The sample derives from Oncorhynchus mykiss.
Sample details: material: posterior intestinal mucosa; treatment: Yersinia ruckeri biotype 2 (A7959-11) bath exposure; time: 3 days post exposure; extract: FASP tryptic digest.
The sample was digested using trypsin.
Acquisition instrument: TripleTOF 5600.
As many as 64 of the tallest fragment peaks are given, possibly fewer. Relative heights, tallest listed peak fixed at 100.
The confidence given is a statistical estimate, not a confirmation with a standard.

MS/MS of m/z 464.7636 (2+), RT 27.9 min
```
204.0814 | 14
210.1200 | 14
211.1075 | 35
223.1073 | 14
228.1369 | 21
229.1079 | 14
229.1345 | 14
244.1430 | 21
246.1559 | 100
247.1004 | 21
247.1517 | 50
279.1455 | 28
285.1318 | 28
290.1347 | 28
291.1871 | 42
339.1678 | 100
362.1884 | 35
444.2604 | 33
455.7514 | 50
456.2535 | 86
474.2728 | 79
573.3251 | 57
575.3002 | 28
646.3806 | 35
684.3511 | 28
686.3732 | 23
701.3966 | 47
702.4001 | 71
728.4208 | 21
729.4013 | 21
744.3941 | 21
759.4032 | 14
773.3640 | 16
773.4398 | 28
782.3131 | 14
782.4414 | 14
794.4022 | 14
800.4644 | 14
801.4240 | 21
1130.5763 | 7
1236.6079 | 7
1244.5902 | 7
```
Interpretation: QVQVIDAR (confidence 98%)
PTMs: none | Molecular formula: C39H69N13O13 | Calculated mass: 927.5138 Da | Backbone bonds with an ion: 5 of 7 | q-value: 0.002 | Order not shown by the fragments: I5-D6, A7-R8
Interpreted peaks: 246.1559 = y2, 474.2728 = y4, 573.3251 = y5, 701.3966 = y6, 800.4644 = y7, 228.1369 = b2, 782.4414 = y7-18, 210.1200 = b2-18, 211.1075 = b2-17, 339.1678 = b3-17, 455.7514 = p-18(2+), 456.2535 = p-17(2+)